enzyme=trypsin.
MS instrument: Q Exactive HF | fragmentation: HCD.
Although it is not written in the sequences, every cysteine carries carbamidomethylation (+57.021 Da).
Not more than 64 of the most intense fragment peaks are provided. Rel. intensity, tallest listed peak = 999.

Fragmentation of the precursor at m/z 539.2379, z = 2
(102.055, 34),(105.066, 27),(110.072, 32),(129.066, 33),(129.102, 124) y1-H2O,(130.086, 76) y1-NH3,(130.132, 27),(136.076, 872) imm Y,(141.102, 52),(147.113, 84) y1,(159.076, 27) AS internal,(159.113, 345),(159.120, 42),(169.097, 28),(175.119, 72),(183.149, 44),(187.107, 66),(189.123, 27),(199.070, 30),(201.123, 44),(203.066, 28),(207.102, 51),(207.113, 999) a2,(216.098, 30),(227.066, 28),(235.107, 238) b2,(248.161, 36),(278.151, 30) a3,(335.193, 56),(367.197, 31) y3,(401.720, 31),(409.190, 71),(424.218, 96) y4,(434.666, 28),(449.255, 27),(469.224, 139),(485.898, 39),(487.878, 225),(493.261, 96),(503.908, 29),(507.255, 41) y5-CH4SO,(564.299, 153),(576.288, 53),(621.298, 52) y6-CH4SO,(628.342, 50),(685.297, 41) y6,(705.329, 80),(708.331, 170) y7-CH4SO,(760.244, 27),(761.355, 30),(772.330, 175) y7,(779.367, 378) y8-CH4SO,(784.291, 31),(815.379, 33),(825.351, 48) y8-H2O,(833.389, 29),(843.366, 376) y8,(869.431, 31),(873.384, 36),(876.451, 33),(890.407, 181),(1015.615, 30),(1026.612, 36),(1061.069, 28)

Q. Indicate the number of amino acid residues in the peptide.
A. A total of 10 residues.

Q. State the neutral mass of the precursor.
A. 1076.461 Da. Working: subtract the proton mass 1.00728 from the m/z, then multiply by 2.

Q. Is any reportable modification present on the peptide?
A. Yes: oxidation on M6.

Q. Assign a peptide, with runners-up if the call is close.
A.
#1 AYASNM(+15.99)GGYK - 99%

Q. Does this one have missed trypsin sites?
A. Zero missed sites.

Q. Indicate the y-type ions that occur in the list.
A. y1, y3, y4, y6, y7 and y8.

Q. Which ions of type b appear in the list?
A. b2.